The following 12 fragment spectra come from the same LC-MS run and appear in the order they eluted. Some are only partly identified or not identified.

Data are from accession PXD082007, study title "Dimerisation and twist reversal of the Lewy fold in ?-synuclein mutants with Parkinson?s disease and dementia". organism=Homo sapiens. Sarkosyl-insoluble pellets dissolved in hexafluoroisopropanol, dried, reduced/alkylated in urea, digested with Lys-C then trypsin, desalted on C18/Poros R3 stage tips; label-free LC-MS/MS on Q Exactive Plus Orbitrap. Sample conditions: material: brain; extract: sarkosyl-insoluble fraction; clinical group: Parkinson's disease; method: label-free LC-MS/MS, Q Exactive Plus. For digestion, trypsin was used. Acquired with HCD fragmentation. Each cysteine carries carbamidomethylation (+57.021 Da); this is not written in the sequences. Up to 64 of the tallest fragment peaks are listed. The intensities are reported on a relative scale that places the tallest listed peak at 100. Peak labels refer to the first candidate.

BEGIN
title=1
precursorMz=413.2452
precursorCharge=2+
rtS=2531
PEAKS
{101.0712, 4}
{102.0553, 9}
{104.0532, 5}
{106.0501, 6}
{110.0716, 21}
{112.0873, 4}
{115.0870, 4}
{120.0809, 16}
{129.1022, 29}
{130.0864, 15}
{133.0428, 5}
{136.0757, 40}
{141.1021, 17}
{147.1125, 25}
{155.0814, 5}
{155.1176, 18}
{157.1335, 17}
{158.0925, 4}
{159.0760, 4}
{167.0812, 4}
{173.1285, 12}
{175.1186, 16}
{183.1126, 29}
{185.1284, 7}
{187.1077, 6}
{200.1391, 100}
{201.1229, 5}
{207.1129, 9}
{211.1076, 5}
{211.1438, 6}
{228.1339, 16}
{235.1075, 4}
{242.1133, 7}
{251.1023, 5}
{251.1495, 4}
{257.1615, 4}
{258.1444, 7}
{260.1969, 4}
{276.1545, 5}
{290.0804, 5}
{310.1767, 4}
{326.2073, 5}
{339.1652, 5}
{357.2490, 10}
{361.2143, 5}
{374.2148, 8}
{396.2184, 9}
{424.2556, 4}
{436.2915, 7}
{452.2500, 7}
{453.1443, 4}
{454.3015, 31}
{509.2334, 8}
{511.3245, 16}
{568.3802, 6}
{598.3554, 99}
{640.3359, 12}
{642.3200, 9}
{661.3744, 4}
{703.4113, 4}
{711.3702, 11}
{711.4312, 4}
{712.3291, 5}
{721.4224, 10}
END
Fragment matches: none
Assignment: no confident match
Observed mass: 824.476 Da

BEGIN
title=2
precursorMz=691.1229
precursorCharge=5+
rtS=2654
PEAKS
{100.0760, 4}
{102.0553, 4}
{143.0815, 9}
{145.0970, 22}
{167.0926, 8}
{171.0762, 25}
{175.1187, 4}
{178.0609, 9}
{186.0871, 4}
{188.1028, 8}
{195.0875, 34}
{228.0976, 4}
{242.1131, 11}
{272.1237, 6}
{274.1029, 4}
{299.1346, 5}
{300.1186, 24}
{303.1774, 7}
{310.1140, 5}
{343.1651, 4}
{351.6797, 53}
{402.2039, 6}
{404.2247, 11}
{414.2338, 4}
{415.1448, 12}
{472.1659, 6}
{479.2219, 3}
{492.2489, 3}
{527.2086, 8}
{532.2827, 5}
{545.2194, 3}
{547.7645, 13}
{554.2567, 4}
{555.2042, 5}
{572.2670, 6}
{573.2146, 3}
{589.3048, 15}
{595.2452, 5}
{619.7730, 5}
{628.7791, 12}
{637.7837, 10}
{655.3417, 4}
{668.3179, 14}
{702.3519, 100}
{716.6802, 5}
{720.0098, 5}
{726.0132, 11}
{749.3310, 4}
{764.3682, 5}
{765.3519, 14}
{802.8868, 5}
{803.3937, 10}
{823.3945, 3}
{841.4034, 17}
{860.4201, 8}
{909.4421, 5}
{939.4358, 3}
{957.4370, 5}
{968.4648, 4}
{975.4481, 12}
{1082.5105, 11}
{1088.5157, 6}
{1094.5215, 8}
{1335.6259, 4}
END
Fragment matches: none
Assignment: none found
Observed mass: 3450.578 Da

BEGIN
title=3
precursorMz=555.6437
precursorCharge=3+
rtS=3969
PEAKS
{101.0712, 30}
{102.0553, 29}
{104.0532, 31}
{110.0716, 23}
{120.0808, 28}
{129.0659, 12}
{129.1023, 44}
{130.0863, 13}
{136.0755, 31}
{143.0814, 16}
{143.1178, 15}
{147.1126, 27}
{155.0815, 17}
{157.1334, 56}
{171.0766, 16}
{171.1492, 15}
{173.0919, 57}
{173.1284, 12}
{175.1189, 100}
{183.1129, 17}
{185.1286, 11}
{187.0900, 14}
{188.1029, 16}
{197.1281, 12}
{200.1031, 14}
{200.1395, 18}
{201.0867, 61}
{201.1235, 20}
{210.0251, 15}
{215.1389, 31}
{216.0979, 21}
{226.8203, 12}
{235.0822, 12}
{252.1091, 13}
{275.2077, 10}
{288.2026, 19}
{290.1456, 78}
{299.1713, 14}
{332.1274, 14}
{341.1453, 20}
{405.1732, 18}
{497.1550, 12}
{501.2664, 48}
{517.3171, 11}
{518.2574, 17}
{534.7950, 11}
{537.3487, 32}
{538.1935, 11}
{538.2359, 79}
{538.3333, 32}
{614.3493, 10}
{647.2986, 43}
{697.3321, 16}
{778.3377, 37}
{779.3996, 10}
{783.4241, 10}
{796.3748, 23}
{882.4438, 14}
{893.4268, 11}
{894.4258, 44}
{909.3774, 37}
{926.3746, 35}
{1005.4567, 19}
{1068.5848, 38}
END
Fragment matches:
- 147.1126: y1 +K
- 275.2077: y2 +K
- 1068.5848: y9
- 534.7950: y9^2+
- 783.4241: y14^2+
- 130.0863: y1-NH3
- 129.1023: a2
- 101.0712: imm Q
- 102.0553: imm E
- 104.0532: imm M
- 110.0716: imm H
Assignment: VGLQAQPMHSELVKK, 0.70
Observed mass: 1663.909 Da

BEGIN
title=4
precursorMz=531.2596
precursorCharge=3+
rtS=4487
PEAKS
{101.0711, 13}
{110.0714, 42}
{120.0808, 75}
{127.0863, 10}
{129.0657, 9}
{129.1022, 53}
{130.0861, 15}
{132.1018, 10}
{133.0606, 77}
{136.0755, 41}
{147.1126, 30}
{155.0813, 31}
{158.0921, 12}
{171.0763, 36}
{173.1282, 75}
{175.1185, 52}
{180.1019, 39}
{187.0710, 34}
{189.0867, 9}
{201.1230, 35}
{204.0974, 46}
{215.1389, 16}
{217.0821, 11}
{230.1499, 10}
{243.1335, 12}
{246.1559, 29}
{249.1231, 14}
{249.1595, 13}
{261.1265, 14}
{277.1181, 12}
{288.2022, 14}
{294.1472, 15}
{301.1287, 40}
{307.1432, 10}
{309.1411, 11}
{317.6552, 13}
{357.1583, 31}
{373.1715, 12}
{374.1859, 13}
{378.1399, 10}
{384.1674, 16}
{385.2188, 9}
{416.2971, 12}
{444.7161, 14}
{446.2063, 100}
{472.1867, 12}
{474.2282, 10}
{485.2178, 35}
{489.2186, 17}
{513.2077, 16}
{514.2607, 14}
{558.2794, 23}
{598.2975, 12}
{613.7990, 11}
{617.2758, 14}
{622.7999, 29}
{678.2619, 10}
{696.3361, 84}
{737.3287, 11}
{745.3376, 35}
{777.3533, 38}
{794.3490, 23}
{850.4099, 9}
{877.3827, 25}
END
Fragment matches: none
Assignment: no confident match
Observed mass: 1590.757 Da

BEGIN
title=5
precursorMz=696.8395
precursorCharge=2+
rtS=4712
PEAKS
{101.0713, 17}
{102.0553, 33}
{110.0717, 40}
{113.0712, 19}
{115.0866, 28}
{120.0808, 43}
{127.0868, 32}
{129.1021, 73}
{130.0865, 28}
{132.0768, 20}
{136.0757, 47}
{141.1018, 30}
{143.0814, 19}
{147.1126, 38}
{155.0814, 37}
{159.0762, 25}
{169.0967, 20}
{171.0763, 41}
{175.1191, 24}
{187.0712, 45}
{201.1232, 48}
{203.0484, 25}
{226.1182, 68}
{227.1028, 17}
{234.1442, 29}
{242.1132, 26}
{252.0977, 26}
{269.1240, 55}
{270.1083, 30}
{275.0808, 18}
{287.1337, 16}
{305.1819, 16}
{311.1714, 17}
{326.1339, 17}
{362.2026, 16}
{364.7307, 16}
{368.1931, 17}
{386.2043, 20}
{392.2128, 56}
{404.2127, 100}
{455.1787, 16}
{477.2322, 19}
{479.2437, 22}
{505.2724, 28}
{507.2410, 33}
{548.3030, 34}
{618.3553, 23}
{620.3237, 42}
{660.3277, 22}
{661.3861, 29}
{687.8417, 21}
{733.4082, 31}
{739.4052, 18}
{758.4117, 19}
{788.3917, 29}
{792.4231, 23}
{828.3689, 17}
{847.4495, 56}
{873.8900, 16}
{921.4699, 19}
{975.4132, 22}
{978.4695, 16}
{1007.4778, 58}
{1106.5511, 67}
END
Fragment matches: none
Assignment: no reliable match
Observed mass: 1391.664 Da

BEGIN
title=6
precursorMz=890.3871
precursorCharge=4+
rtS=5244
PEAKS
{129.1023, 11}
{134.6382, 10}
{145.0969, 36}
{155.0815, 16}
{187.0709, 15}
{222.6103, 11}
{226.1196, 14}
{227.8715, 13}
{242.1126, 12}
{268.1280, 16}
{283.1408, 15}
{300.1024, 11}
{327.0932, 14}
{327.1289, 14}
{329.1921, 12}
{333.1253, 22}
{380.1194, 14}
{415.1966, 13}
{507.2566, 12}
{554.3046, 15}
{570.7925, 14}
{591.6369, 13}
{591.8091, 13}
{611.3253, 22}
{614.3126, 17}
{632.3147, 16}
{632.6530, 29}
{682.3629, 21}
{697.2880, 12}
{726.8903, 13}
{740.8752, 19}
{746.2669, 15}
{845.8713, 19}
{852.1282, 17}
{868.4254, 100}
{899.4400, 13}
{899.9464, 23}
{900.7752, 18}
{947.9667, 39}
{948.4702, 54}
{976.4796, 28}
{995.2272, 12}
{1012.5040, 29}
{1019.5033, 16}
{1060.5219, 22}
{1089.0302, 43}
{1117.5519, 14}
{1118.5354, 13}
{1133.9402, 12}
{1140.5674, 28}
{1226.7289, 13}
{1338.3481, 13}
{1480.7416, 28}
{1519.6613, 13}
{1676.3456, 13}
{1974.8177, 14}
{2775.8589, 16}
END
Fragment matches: none
Assignment: no peptide assigned
Observed mass: 3557.519 Da

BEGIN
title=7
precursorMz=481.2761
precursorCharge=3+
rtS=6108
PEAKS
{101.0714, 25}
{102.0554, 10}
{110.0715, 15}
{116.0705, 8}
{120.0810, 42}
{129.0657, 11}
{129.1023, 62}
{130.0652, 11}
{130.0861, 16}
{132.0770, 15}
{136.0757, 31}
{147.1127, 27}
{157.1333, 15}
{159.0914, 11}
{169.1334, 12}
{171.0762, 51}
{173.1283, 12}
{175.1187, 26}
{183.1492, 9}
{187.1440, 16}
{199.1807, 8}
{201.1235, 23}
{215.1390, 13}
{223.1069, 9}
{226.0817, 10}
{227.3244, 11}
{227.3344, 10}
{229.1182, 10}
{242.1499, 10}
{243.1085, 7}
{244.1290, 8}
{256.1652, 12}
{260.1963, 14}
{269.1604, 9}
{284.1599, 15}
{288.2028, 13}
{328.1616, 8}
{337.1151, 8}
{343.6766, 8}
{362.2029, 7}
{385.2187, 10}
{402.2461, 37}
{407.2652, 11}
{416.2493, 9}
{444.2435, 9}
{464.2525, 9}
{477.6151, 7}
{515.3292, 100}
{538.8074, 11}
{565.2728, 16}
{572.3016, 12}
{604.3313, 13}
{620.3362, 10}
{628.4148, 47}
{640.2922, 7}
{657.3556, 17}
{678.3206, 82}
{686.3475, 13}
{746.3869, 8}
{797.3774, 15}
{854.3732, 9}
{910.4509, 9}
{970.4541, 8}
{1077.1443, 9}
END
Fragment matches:
- 175.1187: y1 +R
- 288.2028: y2 +I
- 402.2461: y3 +N
- 515.3292: y4 +I
- 628.4148: y5 +L
- 657.3556: y11^2+
- 244.1290: b2 +KD
- 444.2435: b4 +SL
- 572.3016: b5 +Q
- 686.3475: b6 +N
- 343.6766: b6^2+
- 464.2525: b8^2+ +QL
- 385.2187: y3-NH3
- 797.3774: b7-NH3
- 910.4509: b8-NH3
- 416.2493: a4
- 101.0714: imm Q
Assignment: KDSLQNQLINIR, 0.99
Matched intensity: 33% | Bond coverage: 10 of 11 | Organism: Homo sapiens | Observed mass: 1440.806 Da | Residues whose order the peaks leave open: S3-L4

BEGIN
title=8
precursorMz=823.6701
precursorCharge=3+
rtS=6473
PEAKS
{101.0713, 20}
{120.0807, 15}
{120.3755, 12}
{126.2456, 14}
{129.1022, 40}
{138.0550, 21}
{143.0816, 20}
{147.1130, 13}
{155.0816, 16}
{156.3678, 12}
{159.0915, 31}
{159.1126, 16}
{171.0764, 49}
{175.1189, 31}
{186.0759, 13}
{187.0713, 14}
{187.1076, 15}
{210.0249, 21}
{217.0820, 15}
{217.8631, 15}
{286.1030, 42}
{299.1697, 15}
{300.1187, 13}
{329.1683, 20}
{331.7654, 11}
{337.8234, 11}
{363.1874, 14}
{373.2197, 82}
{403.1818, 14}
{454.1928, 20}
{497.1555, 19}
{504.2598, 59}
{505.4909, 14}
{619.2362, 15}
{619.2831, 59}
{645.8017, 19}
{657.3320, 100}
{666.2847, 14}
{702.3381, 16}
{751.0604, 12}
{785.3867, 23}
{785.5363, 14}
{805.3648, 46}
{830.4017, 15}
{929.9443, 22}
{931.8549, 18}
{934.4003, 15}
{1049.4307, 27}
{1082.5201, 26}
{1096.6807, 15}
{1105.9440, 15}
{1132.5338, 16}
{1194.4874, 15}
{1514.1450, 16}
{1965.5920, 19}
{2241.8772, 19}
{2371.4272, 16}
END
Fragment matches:
- 175.1189: y1 +R
- 373.2197: y3 +PT
- 504.2598: y4 +M
- 619.2831: y5 +D
- 805.3648: y6 +W
- 934.4003: y7 +E
- 1049.4307: y8 +D
- 187.1076: b2 +SV
- 403.1818: b4 +DT
- 931.8549: y15-H2O^2+
- 159.1126: a2
- 101.0713: imm Q
- 159.0915: imm W
Assignment: SVDTSVQTDDEDQDEWDMPTR, 0.90
Matched intensity: 33% | Bond coverage: 9 of 20 | Organism: Homo sapiens | Observed mass: 2467.988 Da | Residues whose order the peaks leave open: S1-V2, D3-T4, S5-Q13, P19-T20

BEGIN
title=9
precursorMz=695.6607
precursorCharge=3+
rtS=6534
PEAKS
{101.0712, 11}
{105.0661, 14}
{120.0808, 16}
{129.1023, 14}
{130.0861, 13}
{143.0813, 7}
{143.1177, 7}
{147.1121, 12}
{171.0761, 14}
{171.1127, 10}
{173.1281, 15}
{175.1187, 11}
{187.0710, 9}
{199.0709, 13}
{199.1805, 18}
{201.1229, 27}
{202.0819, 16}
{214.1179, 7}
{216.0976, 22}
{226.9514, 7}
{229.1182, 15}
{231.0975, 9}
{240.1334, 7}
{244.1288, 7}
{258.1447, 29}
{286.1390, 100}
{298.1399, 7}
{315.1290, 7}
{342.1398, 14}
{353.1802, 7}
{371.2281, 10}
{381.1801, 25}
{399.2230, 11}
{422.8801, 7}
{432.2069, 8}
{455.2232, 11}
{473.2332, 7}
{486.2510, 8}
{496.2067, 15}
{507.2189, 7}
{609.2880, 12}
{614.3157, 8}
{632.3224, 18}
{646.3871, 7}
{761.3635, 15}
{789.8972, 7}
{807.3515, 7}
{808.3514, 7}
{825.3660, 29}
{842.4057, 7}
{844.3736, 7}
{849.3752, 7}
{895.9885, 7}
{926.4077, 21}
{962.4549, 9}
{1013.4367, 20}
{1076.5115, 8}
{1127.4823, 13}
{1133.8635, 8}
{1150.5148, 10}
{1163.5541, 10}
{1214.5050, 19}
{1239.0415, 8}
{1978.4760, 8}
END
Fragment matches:
- 147.1121: y1 +K
- 381.1801: y3 +SM[Oxidation]
- 496.2067: y4 +D
- 609.2880: y5 +L
- 825.3660: y7 +ES
- 926.4077: y8 +T
- 1013.4367: y9 +S
- 507.2189: y9^2+
- 1127.4823: y10 +N
- 1214.5050: y11 +S
- 286.1390: b3 +GDI
- 399.2230: b4 +I
- 486.2510: b5 +S
- 614.3157: b6 +Q
- 129.1023: y1-H2O
- 130.0861: y1-NH3
- 432.2069: y4-CH4SO
- 632.3224: y6-CH4SO
- 761.3635: y7-CH4SO
- 807.3515: y7-H2O
- 808.3514: y7-NH3
- 1150.5148: y11-CH4SO
- 258.1447: a3
- 371.2281: a4
- 143.1177: int GL-CO
- 171.1127: int GL
- 173.1281: int IS-CO
- 201.1229: int IS
- 202.0819: int SN
- 216.0976: int SQ
- 229.1182: int DI
- 231.0975: int TE
- 101.0712: imm Q
Assignment: GDIISQSGLSNSTESLDSM[Oxidation]K, 0.99
Matched intensity: 67% | Bond coverage: 13 of 19 | Organism: Homo sapiens | Observed mass: 2083.960 Da | Residues whose order the peaks leave open: G1-I3, S7-L9, E14-S15, S18-M19

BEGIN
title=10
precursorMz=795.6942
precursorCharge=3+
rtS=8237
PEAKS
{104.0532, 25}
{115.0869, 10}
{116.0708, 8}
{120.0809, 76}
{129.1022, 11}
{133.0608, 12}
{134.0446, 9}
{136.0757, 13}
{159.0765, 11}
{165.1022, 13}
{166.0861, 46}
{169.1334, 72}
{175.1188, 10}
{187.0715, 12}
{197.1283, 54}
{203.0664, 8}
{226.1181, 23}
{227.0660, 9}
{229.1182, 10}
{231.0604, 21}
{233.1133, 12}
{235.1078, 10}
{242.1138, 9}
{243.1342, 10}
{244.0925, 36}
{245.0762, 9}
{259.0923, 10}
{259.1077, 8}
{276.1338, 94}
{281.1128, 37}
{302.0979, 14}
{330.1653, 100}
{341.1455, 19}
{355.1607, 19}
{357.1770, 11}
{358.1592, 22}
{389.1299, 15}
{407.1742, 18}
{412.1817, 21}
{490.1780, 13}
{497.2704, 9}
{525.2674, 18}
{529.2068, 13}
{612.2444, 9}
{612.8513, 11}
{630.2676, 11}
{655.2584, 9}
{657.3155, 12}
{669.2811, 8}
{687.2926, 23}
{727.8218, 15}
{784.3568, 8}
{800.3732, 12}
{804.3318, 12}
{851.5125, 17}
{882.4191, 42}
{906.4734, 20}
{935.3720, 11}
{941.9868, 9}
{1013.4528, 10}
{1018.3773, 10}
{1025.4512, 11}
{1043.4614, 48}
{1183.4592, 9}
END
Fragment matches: none
Assignment: no confident match
Observed mass: 2384.061 Da

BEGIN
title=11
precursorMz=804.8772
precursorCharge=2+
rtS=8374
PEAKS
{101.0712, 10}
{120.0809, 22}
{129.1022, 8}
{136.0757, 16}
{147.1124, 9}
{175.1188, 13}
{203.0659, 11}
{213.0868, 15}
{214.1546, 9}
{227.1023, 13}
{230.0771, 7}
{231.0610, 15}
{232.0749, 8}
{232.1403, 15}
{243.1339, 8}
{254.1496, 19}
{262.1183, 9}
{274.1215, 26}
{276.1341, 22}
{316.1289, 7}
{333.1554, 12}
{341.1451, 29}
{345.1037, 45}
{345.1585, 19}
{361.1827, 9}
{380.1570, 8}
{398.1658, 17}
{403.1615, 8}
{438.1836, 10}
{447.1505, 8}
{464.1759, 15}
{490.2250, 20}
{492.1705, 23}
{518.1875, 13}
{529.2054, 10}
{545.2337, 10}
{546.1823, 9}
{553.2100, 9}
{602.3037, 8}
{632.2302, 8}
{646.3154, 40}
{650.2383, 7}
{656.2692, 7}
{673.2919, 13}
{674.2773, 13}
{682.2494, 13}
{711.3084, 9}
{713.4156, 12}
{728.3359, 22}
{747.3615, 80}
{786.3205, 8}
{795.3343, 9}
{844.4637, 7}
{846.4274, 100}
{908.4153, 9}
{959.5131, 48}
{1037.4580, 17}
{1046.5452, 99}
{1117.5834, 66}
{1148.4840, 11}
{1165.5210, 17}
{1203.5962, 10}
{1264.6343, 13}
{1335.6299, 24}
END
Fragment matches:
- 147.1124: y1 +K
- 438.1836: y3 +CM
- 553.2100: y4 +D
- 682.2494: y5 +E
- 795.3343: y6 +I
- 908.4153: y7 +I
- 1037.4580: y8 +E
- 1165.5210: y9 +Q
- 1335.6299: y11 +AV
- 274.1215: b2 +IC
- 345.1585: b3 +A
- 129.1022: y1-H2O
- 1148.4840: y9-NH3
- 101.0712: imm Q
Assignment: ICAVQEIIEDCMK, 0.99
Matched intensity: 16% | Bond coverage: 10 of 12 | Organism: Homo sapiens | Observed mass: 1607.740 Da | Residues whose order the peaks leave open: I1-C2, C11-M12

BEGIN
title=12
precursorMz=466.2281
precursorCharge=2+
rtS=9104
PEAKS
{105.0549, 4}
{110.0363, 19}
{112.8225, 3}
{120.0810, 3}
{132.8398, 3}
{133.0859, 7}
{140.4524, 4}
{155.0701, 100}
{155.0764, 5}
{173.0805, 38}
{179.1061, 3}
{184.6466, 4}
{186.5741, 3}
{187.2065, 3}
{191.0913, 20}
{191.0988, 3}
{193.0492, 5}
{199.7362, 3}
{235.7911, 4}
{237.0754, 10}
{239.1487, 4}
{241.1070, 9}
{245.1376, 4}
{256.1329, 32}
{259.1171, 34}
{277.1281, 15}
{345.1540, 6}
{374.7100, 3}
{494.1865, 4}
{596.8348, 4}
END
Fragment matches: none
Assignment: no confident match
Observed mass: 930.442 Da